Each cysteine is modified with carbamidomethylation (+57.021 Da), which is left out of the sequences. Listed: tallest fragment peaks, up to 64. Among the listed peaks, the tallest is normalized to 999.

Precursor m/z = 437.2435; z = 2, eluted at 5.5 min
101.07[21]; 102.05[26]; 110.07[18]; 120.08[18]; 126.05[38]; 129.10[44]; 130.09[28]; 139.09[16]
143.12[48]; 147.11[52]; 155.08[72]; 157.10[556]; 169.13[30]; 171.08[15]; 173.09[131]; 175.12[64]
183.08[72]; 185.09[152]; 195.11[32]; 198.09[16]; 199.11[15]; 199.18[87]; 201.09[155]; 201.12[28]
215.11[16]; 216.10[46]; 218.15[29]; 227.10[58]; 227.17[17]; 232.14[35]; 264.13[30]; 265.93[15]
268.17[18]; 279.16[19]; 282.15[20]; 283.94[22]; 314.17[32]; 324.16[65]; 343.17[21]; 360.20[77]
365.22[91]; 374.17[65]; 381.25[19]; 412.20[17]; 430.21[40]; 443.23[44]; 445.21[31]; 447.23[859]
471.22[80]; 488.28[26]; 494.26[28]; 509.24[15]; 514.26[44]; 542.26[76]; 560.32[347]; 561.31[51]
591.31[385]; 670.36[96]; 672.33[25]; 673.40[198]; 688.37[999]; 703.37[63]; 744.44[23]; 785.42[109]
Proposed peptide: EALISQGR, probability 99%
PTMs: none; Molecular formula: C36H64N12O13; Theoretical neutral mass: 872.4716 Da; Precursor error: +1.0 ppm; Matched intensity: 35%; Cleavages seen: 7 of 7; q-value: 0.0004; Neutral mass: 872.472 Da; Residues the ladder does not order: none
Marked peaks: y1 at 175.12, y2 at 232.14, y3 at 360.20, y4 at 447.23, y5 at 560.32, y6 at 673.40, y7 at 744.44, b2 at 201.09, b3 at 314.17, y2-NH3 at 215.11, y3-NH3 at 343.17, y4-NH3 at 430.21, b2-H2O at 183.08, a1 at 102.05, a2 at 173.09, Imm-Q at 101.07

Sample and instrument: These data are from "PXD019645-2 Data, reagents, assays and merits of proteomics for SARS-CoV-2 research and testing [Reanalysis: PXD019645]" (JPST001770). The protease here was trypsin. Measured on Orbitrap Fusion Lumos.